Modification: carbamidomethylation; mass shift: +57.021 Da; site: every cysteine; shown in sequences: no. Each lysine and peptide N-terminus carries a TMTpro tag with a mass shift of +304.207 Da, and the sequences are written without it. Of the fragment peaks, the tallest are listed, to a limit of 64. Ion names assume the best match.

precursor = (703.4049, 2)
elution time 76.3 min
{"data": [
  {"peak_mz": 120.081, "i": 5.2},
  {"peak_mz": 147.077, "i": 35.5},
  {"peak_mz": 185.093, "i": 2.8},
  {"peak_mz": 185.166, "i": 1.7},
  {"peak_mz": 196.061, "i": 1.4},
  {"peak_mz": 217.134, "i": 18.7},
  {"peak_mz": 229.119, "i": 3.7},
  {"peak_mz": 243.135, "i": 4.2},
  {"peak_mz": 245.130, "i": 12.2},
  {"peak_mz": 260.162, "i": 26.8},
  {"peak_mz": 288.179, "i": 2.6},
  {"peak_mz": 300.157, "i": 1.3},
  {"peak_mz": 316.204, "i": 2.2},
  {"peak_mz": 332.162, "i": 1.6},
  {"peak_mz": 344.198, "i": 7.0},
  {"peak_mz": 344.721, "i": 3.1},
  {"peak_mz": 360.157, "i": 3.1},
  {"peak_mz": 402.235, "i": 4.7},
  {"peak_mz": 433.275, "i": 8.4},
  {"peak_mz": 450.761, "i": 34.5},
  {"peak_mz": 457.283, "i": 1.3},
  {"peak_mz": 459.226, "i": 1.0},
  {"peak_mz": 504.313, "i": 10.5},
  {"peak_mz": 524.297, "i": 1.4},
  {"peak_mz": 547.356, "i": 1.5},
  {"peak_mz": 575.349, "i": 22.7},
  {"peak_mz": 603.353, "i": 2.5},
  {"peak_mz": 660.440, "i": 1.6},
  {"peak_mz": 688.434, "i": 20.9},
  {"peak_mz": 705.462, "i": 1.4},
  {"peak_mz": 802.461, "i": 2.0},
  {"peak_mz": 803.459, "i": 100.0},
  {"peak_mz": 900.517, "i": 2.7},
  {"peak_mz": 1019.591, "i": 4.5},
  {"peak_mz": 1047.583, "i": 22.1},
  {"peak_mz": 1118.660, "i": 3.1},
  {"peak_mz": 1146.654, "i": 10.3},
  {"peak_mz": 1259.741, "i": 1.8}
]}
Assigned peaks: Imm-F at 120.081 | y1 at 147.077 | int. PF-28 at 217.134 | int. LD at 229.119 | y2-17 at 243.135 | int. PF at 245.130 | y2 at 260.162 | int. ALD at 300.157 | int. PFV at 344.198 | int. DPF at 360.157 | b1 at 433.275 | int. PFVL at 457.283 | int. DPFV at 459.226 | b2 at 504.313 | a3 at 547.356 | b3 at 575.349 | y5 at 603.353 | a4 at 660.440 | b4 at 688.434 | b5 at 803.459 | b6 at 900.517 | a7 at 1019.591 | b7 at 1047.583 | a8 at 1118.660 | b8 at 1146.654 | b9 at 1259.741
Proposed sequence: QAALDPFVLQ
Certainty: 99%
Other possibilities: -
Elemental formula: C59[13C]7H105N13[15N]2O18 | Calculated mass: 1404.7938 Da | Precursor mass error: +1.1 ppm | Intensity explained: 85% | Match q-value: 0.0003 | Neutral mass: 1404.795 Da | Peptide ends: one end was not made by the enzyme | Stretches of unproven order: none

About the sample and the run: Origin (species): Mus musculus. Digest: trypsin. These are HCD spectra.